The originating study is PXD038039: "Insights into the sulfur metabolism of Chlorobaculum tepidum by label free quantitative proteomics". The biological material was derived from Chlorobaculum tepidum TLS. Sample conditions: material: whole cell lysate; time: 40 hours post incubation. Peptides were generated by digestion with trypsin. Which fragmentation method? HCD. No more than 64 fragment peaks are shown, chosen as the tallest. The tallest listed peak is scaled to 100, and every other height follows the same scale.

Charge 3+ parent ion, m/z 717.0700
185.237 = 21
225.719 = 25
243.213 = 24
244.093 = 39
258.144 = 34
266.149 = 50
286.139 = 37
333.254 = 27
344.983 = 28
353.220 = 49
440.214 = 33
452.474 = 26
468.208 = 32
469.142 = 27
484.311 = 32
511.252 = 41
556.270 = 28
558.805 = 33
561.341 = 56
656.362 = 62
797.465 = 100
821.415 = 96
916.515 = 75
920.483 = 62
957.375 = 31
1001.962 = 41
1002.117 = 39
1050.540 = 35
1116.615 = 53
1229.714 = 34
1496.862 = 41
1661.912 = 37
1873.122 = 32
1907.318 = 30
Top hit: LGANEAPPAVITVFLGDLLE[Dehydrated]K
Match probability: 35%
Not ruled out: none of these, 65%
Marked peaks:
ion	m/z
y2	258.144
y4	484.311
y6	656.362
y8	916.515
y10	1116.615
y11	1229.714
y14	1496.862
y15 2+	797.465
b6	556.270
b9	821.415
b10	920.483
y3-H2O	353.220
b5-NH3	468.208
internal-NE	244.093
internal-APP	266.149
internal-LGD	286.139